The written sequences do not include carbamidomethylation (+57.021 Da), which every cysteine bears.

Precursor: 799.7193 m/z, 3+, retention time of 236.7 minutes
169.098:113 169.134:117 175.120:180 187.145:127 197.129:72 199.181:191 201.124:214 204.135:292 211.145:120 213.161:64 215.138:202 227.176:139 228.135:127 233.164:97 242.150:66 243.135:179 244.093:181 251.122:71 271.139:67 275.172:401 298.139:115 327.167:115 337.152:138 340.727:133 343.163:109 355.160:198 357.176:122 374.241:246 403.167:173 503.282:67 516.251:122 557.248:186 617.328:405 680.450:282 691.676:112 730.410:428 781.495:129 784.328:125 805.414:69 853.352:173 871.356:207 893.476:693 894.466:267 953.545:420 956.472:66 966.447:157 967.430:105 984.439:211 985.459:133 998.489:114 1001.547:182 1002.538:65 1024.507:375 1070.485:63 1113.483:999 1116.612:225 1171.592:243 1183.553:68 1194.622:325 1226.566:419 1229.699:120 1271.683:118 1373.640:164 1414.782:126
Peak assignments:
204.135	y2 +GK
275.172	y3 +A
374.241	y4 +V
503.282	y5 +E
617.328	y6 +N
730.410	y7 +L
893.476	y8 +Y
1024.507	y9 +M
1171.592	y10 +F
784.328	b7
871.356	b8 +S
984.439	b9 +L
1113.483	b10 +E
557.248	b10^2
1226.566	b11 +L
1373.640	b12 +F
853.352	b8-H2O
201.124	int. SL
215.138	int. LE-CO
228.135	int. LN
243.135	int. LE
244.093	int. NE
343.163	int. NEV
357.176	int. LNE
Match: [Carbamyl]-DGTTHQTSLELFMYLNEVAGK
Confidence: 0.99
Modifications: carbamylation on the N-terminus
Precursor error: +1.8 ppm
Bond coverage: 13 of 20
Protein: Argininosuccinate synthase (ASS1, P00966)
Protein positions: 240-260
Taxon: Homo sapiens
Stretches of unproven order: D1-T7, G20-K21

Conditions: The analysed material came from Homo sapiens. Conditions of this sample: material: high-grade serous ovarian tumour tissue; clinical group: high-grade serous ovarian cancer. Cleaved with trypsin. Peptides were fragmented with HCD.